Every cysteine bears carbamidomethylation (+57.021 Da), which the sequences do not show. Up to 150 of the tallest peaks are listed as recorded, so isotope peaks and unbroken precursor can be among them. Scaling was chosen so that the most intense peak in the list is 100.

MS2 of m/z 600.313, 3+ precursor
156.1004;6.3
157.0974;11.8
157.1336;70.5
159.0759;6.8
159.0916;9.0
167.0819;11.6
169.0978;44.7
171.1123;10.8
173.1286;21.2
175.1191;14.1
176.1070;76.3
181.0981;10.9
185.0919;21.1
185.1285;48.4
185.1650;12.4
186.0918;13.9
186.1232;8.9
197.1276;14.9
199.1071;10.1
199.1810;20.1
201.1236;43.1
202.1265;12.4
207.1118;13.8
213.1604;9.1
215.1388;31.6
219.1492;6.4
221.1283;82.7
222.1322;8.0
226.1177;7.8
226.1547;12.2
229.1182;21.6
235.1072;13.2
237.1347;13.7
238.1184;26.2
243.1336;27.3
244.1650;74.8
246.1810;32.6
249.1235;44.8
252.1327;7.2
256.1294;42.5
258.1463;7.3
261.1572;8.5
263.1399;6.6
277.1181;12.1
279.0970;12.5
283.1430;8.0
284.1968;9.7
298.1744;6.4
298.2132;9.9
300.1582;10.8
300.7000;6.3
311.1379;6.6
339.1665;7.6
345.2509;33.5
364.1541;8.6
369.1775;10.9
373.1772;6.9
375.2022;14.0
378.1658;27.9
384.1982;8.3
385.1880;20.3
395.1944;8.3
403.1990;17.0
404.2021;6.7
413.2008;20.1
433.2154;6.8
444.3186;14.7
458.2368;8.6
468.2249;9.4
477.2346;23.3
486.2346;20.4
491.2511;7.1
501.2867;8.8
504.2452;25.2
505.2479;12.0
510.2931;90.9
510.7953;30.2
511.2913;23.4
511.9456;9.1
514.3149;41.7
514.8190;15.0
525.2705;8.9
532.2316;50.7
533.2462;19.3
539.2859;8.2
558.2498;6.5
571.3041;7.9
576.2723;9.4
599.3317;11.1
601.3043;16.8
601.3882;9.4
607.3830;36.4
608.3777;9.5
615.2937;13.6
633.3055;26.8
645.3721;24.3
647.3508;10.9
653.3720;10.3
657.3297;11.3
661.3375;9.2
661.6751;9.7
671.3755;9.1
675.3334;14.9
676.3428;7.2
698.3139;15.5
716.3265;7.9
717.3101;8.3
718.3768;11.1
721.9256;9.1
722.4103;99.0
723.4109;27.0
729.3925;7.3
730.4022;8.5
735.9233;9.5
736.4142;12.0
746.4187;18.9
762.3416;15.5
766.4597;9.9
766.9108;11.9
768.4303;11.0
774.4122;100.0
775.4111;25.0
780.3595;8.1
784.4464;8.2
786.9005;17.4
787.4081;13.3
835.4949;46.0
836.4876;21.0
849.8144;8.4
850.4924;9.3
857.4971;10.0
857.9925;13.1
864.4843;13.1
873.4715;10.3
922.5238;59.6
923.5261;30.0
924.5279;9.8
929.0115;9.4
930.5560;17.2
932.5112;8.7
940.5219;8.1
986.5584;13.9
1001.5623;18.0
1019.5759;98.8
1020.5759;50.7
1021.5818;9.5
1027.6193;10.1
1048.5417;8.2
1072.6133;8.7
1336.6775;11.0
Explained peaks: 246.1810 = y_2, 345.2509 = y_3, 173.1286 = y_3++, 444.3186 = y_4, 607.3830 = y_5, 722.4103 = y_6, 835.4949 = y_7, 922.5238 = y_8, 1019.5759 = y_9, 510.2931 = y_9++, 249.1235 = b_2, 504.2452 = b_5, 780.3595 = b_7, 1001.5623 = y_9-H2O, 501.2867 = y_9-H2O++, 718.3768 = y_13-H2O++, 766.9108 = y_14-H2O++, 486.2346 = b_5-H2O, 633.3055 = b_6-H2O, 762.3416 = b_7-H2O, 221.1283 = a_2, 238.1184 = int PAS-H2O, 256.1294 = int PAS, 298.1744 = int PSI, 298.2132 = int VVV, 378.1658 = int DYV, 403.1990 = int PASF, 413.2008 = int PSID, 477.2346 = int DYVV, 491.2511 = int IDYV, 675.3334 = int PSIDYV, 222.1322 = a_2 isotope, 404.2021 = int PASF isotope, 505.2479 = b_5 isotope, 510.7953 = y_9++ isotope, 676.3428 = int PSIDYV isotope, 723.4109 = y_6 isotope, 923.5261 = y_8 isotope, 924.5279 = y_8 2nd isotope, 1020.5759 = y_9 isotope, 1021.5818 = y_9 2nd isotope
ID: FTPASFEPSIDYVVVK (confident)
Modified residues: none
Elemental formula: C86H127N17O25
Calculated monoisotopic mass: 1797.9189 Da
Matched intensity: 41%
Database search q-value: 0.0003
Source protein: Carbamoyl phosphate synthase large chain, N-terminal section (carB1, O67869)
Species: Aquifex aeolicus
Neutral mass: 1797.917 Da
Residues the ladder does not order: F1-T2, P3-S5, F6-E7, V15-K16

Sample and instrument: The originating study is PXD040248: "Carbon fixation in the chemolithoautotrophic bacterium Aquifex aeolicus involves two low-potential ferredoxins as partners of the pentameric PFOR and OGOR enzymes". Species: Aquifex aeolicus. Sample details: strain: VF5; material: cells; medium: SME mineral medium with H2/CO2 and thiosulfate; time: late exponential phase; extract: soluble fraction. The proteins underwent trypsin digestion. These are HCD spectra acquired on Q Exactive.